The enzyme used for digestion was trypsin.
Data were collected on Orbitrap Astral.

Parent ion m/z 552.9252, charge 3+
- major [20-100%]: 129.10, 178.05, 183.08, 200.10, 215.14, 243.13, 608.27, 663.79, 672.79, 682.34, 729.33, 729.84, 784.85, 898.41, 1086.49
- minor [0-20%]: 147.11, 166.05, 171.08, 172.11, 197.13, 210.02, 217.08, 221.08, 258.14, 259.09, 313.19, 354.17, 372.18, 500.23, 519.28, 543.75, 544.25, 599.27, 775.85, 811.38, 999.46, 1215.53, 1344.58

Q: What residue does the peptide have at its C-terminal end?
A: Residue: lysine (K).

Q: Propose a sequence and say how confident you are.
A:
1) AQIEESTSEYDKEK: 0.99

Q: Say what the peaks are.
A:
129.10 → y1-H2O
147.11 → y1
172.11 → a2
183.08 → b2-NH3
200.10 → b2
215.14 → int. IE-CO
217.08 → int. ES
243.13 → int. IE
258.14 → y2-H2O
259.09 → int. EE
313.19 → b3
354.17 → int. IEE-H2O
372.18 → int. IEE
500.23 → y8++
519.28 → y4
543.75 → y9++
544.25 → y9++ isotope
599.27 → y10-H2O++
608.27 → y10++
663.79 → y11-H2O++
672.79 → y11++
682.34 → y5
729.33 → y12++
729.84 → y12++ isotope
784.85 → y13-NH3++
811.38 → y6
898.41 → y7
999.46 → y8
1086.49 → y9
1215.53 → y10
1344.58 → y11

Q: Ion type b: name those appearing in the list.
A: b2 and b3.